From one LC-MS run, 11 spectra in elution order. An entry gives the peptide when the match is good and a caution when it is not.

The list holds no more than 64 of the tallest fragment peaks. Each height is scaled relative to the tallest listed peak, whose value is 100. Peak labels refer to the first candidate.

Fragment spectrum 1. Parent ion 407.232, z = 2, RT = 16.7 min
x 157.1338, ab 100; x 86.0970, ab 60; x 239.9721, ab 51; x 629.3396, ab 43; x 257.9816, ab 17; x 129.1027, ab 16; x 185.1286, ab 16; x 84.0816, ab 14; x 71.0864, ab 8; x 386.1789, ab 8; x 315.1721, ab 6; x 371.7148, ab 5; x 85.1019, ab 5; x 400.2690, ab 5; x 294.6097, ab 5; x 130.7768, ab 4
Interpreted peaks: y3 at 400.27; y6 at 629.34; y6^2 at 315.17; y7^2 at 371.71; b2 at 185.13; y1-18 at 129.10; a2 at 157.13; GGDR internal at 386.18; imm. K-17 at 84.08; imm. L/I at 86.10
Call: AIGGDRPK
Confidence: medium

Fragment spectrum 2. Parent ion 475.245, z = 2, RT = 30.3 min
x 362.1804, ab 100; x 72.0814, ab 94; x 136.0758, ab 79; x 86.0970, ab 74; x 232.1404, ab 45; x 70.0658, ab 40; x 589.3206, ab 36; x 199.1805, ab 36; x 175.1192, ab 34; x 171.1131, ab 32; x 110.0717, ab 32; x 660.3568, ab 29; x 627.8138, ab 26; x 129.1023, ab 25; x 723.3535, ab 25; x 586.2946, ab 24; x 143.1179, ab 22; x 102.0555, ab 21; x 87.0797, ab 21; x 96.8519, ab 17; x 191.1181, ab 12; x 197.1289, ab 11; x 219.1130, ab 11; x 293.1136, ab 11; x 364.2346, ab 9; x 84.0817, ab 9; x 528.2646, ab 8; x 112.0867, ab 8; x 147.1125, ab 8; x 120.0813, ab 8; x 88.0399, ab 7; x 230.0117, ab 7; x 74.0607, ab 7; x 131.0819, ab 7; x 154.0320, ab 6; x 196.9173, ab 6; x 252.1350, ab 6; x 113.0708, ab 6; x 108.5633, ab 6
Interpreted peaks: none
Call: none found

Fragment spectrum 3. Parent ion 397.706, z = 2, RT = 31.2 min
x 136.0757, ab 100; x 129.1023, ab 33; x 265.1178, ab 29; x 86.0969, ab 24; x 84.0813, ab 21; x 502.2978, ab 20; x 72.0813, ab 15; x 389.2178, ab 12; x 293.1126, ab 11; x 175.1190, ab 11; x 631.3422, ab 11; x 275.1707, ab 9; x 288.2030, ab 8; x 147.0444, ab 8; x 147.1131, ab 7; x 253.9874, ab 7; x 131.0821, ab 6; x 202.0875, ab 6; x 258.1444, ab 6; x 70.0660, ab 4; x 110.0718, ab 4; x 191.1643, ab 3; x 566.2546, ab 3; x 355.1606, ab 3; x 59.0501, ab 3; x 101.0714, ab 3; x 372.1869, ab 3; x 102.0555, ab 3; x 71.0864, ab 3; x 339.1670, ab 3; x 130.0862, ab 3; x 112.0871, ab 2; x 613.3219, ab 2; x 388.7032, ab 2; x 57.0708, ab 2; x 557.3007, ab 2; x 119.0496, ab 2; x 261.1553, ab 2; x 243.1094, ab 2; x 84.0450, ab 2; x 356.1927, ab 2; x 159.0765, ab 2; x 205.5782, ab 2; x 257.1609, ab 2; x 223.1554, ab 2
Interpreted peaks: none
Call: no peptide assigned

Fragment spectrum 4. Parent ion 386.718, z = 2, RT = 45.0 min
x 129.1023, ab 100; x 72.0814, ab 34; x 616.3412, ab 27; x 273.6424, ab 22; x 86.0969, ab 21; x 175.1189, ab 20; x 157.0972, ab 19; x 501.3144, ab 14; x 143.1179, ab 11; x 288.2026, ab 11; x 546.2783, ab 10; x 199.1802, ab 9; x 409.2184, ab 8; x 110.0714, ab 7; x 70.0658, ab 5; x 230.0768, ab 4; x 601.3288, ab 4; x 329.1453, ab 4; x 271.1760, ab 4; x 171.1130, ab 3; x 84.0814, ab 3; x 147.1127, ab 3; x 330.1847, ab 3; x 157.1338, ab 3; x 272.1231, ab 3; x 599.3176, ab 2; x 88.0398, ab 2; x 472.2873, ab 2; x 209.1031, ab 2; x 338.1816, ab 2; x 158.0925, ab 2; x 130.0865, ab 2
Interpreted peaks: y1 at 175.12; y2 at 288.20; y4 at 501.31; y5 at 616.34; b2 at 157.10; b3 at 272.12; y1-17 at 158.09; y2-17 at 271.18; y5-17 at 599.32; a2 at 129.10; DN internal at 230.08; VDN internal at 329.15; imm. V at 72.08; imm. L/I at 86.10; imm. D at 88.04
Call: GVDNVIR
Confidence: medium

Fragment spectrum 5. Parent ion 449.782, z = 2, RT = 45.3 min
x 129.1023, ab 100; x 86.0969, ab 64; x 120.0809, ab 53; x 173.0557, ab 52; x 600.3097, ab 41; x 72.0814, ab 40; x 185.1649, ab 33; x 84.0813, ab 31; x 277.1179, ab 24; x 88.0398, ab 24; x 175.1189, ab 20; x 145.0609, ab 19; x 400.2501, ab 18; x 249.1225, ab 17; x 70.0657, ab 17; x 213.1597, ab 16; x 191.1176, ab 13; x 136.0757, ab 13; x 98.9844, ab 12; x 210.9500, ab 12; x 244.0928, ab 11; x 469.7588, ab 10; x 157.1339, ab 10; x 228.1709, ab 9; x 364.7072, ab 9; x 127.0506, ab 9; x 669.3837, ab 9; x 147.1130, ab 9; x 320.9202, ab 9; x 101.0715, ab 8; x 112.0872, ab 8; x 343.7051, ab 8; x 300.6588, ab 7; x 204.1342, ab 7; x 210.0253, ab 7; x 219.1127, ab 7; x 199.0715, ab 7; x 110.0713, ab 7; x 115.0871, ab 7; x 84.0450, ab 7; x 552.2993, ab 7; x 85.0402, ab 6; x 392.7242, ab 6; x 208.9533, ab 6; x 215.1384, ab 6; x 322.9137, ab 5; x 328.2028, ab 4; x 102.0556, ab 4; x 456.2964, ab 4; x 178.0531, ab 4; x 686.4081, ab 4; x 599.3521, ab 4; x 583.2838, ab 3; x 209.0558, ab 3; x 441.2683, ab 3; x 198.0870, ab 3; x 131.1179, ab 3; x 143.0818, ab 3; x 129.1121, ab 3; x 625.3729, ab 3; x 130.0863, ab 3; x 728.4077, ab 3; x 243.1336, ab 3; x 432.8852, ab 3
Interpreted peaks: none
Call: unknown

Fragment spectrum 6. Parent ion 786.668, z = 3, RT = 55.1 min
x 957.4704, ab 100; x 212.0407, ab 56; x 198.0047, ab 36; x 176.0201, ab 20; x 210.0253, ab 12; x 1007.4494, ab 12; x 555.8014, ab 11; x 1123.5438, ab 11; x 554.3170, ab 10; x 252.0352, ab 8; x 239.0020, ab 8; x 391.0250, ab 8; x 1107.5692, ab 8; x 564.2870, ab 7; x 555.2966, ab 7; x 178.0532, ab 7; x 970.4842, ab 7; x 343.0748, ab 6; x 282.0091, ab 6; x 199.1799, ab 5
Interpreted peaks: none
Call: none found

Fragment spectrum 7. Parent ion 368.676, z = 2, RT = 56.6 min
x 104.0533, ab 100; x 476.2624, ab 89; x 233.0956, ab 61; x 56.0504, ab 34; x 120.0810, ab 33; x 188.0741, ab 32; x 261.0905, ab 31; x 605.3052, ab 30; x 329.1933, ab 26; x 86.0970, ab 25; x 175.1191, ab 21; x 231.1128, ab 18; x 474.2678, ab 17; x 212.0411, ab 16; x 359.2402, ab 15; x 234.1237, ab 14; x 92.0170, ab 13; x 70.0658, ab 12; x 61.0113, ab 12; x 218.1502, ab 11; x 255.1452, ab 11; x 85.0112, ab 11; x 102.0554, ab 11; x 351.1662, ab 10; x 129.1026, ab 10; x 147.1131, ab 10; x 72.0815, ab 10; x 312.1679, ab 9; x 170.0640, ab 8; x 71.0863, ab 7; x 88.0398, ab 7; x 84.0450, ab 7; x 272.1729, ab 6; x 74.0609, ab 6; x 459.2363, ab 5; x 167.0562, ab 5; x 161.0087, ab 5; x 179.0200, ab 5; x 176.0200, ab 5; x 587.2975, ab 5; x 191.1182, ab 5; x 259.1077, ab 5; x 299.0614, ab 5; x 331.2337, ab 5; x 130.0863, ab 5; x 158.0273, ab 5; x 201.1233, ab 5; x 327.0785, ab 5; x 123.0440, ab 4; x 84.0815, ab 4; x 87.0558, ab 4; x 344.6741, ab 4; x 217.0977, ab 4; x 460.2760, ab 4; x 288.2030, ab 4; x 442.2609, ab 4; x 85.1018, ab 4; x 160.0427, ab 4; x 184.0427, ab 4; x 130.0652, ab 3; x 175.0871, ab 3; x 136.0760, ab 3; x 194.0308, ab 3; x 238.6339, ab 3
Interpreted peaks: none
Call: no reliable match

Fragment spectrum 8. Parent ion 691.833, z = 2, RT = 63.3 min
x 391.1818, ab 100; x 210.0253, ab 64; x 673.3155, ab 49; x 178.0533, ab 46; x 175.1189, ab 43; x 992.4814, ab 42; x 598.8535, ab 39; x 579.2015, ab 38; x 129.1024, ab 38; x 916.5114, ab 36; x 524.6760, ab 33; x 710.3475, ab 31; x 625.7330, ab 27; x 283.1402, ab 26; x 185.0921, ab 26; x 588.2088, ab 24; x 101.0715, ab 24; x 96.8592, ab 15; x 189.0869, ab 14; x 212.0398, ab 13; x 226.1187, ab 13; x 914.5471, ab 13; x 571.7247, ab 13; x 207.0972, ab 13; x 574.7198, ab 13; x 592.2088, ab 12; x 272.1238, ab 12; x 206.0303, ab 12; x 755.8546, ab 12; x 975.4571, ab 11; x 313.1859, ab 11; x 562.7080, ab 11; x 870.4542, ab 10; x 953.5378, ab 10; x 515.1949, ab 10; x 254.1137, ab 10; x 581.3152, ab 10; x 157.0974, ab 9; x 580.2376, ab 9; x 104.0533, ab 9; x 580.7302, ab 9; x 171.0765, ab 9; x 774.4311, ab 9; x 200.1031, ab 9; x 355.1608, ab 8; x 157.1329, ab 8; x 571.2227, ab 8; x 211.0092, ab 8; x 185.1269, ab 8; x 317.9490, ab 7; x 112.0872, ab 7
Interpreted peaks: y2 at 207.10; y4 at 391.18; y7 at 673.32; b8 at 710.35; b11 at 992.48; y2-18 at 189.09; b11-17 at 975.46; a2 at 101.07; PSS-18 internal at 254.11; PSS internal at 272.12; QGP internal at 283.14
Call: AGQGPLGEPGQPSST
Confidence: fairly high

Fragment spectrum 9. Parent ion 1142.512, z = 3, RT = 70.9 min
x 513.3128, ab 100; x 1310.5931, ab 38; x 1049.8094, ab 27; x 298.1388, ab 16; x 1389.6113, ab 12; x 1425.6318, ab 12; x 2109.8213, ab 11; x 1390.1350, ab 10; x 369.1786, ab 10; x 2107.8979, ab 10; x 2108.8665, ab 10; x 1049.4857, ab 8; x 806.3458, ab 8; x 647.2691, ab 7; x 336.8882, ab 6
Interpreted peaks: none
Call: unidentified

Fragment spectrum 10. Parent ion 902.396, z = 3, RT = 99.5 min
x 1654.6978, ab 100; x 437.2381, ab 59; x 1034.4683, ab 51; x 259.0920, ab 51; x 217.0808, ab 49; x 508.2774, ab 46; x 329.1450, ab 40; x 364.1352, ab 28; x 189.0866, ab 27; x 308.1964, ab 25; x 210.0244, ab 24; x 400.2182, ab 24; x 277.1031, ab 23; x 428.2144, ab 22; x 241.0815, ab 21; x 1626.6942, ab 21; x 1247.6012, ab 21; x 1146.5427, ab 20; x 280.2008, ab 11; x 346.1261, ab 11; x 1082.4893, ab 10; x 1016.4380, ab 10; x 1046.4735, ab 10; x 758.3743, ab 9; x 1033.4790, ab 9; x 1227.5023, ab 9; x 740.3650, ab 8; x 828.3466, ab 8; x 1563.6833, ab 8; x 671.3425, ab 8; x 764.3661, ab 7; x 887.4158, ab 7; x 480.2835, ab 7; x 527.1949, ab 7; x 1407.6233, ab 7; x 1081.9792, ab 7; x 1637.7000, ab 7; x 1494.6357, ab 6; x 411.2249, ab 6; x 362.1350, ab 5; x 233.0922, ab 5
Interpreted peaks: none
Call: no peptide assigned

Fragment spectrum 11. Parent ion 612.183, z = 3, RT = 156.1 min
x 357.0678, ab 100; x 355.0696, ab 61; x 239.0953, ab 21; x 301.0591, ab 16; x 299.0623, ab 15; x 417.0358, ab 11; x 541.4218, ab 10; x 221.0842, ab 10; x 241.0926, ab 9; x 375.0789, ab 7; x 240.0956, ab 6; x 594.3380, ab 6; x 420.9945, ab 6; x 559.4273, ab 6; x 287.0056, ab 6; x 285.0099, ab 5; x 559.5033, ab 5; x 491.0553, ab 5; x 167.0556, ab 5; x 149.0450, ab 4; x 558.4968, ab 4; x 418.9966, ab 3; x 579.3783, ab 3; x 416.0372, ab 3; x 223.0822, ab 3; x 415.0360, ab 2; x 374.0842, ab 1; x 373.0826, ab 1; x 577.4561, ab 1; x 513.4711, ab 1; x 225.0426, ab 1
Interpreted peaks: none
Call: no reliable match

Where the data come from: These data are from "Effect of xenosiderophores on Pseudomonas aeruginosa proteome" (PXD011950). The origin of the sample is Pseudomonas aeruginosa PAO1. The sample: strain: PAO1; material: cell lysate; medium: iron-starvation medium. For digestion, trypsin was used. Mass spectrometer: Q Exactive.